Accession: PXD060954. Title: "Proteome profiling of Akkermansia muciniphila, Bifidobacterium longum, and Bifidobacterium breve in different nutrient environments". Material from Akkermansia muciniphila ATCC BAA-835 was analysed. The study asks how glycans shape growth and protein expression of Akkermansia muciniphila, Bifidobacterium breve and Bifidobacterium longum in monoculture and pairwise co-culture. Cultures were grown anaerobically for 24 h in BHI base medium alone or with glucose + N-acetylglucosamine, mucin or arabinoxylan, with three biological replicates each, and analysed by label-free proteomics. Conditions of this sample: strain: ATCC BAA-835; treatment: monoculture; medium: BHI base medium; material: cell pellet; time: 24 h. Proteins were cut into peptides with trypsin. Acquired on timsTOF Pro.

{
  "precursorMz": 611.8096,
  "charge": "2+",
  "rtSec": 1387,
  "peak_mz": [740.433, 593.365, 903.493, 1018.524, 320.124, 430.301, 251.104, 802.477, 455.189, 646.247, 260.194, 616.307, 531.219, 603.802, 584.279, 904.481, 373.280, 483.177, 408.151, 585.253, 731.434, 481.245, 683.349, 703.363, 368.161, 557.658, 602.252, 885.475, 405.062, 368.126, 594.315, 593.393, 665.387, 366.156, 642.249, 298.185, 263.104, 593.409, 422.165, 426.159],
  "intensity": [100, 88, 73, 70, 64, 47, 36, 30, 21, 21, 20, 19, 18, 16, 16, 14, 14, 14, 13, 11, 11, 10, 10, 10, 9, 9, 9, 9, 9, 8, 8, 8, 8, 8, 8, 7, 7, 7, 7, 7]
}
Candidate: GFDYFYGIIK
Chance of being right: 0.99
Modifications: none
Chemical formula: C62H83N11O15
Precursor error: -1.9 ppm
Explained intensity: 60%
Backbone bonds with an ion: 7 of 9
Protein match: Sulfatase (Amuc_0953, B2UQQ0)
Location: 636-645
Protein's organism: Akkermansia muciniphila
What each peak is: y2 (260.194) | int FD (263.104) | b3 (320.124) | int FYG (368.161) | y3 (373.280) | y4 (430.301) | int FYGI (481.245) | int YFYG (531.219) | y5 (593.365) | y6 (740.433) | y7 (903.493) | y8 (1018.524)